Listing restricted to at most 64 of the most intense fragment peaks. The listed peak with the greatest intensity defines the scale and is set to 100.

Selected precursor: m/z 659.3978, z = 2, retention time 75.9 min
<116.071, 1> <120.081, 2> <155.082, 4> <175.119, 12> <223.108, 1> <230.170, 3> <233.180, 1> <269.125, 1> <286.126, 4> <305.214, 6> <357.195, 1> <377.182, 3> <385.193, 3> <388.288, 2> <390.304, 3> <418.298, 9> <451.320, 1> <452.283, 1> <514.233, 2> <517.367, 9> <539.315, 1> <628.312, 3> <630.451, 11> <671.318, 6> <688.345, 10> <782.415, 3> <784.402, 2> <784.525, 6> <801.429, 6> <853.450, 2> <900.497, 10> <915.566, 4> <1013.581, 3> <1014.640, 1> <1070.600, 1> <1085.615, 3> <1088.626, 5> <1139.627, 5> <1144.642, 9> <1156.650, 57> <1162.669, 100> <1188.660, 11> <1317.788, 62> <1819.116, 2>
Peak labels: parent (1317.788), y1 (175.119), b3 (630.451), y6 (688.345), y8 (900.497), b2 (517.367), b1 (418.298), y6-NH3 (671.318), b5 (784.525), y7 (801.429), whole tag (305.214), b6 (915.566), a1 (390.304), internal PGMV (385.193), y7-NH3 (784.402), internal PGMVE (514.233), b7 (1014.640)
Call: [TMTpro]-LVLPGMVER (0.60) / [TMTpro]-IVLPGMVER (0.40)

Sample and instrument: The sample was sourced from Rattus norvegicus. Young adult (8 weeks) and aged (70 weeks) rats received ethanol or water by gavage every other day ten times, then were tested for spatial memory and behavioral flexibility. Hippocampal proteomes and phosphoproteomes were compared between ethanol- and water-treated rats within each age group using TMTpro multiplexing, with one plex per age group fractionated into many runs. Recorded for this sample: material: hippocampus; time: young adult (8 weeks old at start); tmt mix: ethanol gavage and water gavage rats; fraction: 14. The peptides result from digestion with trypsin. What were the spectra measured on? Q Exactive HF.